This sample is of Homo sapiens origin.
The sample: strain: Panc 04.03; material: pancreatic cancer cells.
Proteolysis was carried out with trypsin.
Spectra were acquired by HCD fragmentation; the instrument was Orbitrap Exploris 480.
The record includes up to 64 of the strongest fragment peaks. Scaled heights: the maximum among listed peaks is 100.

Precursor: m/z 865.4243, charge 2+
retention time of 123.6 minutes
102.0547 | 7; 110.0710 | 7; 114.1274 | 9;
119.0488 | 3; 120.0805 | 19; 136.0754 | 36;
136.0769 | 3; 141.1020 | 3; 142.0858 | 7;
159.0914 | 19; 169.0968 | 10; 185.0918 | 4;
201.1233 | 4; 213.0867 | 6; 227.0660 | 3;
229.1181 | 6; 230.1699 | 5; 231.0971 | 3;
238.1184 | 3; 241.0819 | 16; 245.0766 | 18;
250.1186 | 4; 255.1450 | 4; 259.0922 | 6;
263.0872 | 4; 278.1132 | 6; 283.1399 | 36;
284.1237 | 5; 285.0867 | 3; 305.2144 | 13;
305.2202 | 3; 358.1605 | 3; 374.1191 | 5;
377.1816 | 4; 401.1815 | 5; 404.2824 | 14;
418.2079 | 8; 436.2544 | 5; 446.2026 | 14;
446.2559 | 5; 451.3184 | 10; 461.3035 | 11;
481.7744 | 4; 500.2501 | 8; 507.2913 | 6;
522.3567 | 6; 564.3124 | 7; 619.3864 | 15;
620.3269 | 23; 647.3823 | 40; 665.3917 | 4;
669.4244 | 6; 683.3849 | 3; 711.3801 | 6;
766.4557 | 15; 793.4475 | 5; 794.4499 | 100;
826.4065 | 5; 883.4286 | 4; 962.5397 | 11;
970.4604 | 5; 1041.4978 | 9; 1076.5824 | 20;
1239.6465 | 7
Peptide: (+304.21)-VGWFPANYVEED
Confidence: near certain, 99%
Formula: C75[13C]7H113N15[15N]2O24
Intensity explained: 71%
Bond coverage: 8 of 11
Protein's organism: Homo sapiens
Neutral mass: 1728.834 Da
Peptide ends: one end was not made by the enzyme
Peak annotations:
102.05	imm. E
120.08	imm. F
136.08	imm. Y
141.10	PA-CO internal
159.09	imm. W
169.10	PA internal
201.12	VE-CO internal
229.12	VE internal
231.10	EE-CO internal
241.08	EE-H2O internal
245.08	y2-H2O+
250.12	NY-CO internal
259.09	EE internal
263.09	y2+
278.11	NY internal
283.14	PAN internal
305.21	whole tag
358.16	VEE internal
374.12	y3-H2O+
377.18	NYV internal
404.28	b1+
446.20	PANY internal
461.30	b2+
619.39	a3+
647.38	b3+
766.46	a4+
794.45	b4+
962.54	b6+
1076.58	b7+
1239.65	b8+